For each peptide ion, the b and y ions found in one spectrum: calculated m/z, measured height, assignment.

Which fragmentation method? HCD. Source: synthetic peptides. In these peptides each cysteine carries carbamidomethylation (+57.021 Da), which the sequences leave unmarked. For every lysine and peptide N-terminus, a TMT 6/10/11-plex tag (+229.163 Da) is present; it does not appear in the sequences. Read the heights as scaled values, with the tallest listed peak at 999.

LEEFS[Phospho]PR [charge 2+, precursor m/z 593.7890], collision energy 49
175.119(999) (y1)
272.172(979) (y2)
343.254(470) (b1)
472.297(699) (b2)
601.339(410) (b3)
748.408(30) (b4)

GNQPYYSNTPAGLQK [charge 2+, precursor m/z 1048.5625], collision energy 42
287.192(280) (b1)
376.276(490) (y1)
401.235(719) (b2)
504.334(330) (y2)
529.293(999) (b3)
617.418(100) (y3)
626.346(120) (b4)
674.440(230) (y4)
745.477(50) (y5)
789.409(230) (b5)
842.530(440) (y6)
943.577(60) (y7)
952.473(100) (b6)
1039.505(70) (b7)
1057.620(30) (y8)
1144.652(40) (y9)
1153.548(90) (b8)
1254.595(30) (b9)
1307.716(10) (y10)

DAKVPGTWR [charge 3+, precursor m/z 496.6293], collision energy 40
175.119(999) (y1)
260.137(90) (y4^2)
308.664(20) (y5^2)
345.197(450) (b1)
361.198(120) (y2)
387.250(629) (b3^2)
416.234(170) (b2)
436.784(739) (b4^2)
462.246(50) (y3)
485.310(70) (b5^2)
513.821(589) (b6^2)
519.267(100) (y4)
536.827(60) (y7^2)
564.345(370) (b7^2)
572.345(579) (y8^2)
616.320(719) (y5)
657.385(240) (b8^2)
773.492(80) (b3)
872.561(80) (b4)
1127.682(20) (b7)

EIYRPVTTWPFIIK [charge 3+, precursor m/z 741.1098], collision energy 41
359.213(360) (b1)
376.276(999) (y1)
396.234(120) (b4^2)
423.786(20) (y5^2)
472.297(330) (b2)
489.360(849) (y2)
494.295(40) (b6^2)
544.819(40) (b7^2)
595.343(170) (b8^2)
602.444(490) (y3)
635.360(200) (b3)
688.382(250) (b9^2)
736.909(240) (b10^2)
749.512(270) (y4)
791.461(70) (b4)
810.443(320) (b11^2)
846.565(659) (y5)
866.985(100) (b12^2)
875.516(40) (y12^2)
923.527(20) (b13^2)
932.058(60) (y13^2)
1088.630(20) (b7)
1189.678(120) (b8)
1234.740(30) (y8)
1375.757(80) (b9)
1430.861(30) (y10)
1619.878(40) (b11)